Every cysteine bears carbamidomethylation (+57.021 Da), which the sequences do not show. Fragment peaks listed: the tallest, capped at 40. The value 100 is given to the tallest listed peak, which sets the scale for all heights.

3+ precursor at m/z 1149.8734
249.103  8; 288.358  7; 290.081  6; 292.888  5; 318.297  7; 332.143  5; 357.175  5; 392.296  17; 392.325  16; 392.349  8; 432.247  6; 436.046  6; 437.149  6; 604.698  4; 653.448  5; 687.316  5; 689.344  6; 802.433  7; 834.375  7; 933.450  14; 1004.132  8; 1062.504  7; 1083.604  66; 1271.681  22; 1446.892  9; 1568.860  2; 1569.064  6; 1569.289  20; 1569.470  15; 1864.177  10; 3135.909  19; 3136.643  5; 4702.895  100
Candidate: AGVVECAFVESDVTECEFFSTPLALGAEGVEK [highly likely]
Mods: only the fixed ones
Formula: C151H231N35O53S2
Calculated mass: 3446.5898 Da
Share of listed intensity explained: 34%
Bonds covered: 9 of 31
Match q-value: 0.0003
Protein's organism: Schistosoma mansoni
Annotated peaks:
357.175: int AEGV
432.247: y4
437.149: int CEF
687.316: b7
689.344: y7
802.433: y8
834.375: b8
933.450: b9
1062.504: b10
1083.604: y11
1271.681: y13

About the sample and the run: Sampled organism(s): Schistosoma mansoni. The sample: material: esophageal fragment; time: adult, 45 days after mouse infection. Proteolytic enzyme: trypsin.